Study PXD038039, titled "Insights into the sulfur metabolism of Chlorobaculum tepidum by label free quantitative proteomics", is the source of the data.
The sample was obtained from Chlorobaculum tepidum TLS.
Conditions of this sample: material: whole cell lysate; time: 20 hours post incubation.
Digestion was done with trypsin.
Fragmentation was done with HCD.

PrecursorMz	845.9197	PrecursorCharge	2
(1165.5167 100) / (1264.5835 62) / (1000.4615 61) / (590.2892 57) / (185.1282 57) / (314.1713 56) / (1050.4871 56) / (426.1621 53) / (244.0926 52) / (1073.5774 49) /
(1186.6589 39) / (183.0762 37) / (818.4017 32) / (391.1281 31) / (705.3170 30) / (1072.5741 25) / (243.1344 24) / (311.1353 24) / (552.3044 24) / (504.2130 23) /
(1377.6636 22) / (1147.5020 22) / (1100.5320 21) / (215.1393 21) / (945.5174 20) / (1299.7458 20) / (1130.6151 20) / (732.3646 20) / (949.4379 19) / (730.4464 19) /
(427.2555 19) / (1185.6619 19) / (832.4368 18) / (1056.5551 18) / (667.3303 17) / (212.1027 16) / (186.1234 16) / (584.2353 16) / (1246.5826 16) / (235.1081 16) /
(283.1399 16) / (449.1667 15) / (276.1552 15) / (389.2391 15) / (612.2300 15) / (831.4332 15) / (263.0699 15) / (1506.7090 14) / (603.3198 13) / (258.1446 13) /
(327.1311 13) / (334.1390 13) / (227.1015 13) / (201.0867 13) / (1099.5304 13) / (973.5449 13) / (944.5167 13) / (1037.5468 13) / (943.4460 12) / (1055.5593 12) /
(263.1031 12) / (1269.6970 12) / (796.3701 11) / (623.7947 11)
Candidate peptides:
1. AIELVDTMIDNATER | 0.99
Chemical formula: C70H119N19O27S
Calculated mass: 1689.8244 Da
Bond coverage: 9 of 14
Source protein: Membrane protein, putative (CT0740, Q8KEE9)
Residues: 328-342
Observed mass: 1689.825 Da
Order not shown by the fragments: A1-I2, N11-R15
Matched peaks: 1165.52 = y10, 1264.58 = y11, 590.29 = y5, 185.13 = b2, 314.17 = b3, 1050.49 = y9, 818.40 = y7, 705.32 = y6, 1377.66 = y12, 1147.50 = y10-H2O, 949.44 = y8, 427.26 = b4, 1246.58 = y11-H2O, 1506.71 = y13, 623.79 = y11-H2O(2+)
Further peaks fit a co-eluting peptide: EAGADFVGFEDYIEK (2+, m/z 845.38): 201.09 = b2, 276.16 = y2, 389.24 = y3, 552.30 = y4, 667.33 = y5, 796.37 = y6, 943.45 = y7, 1000.46 = y8, 1099.53 = y9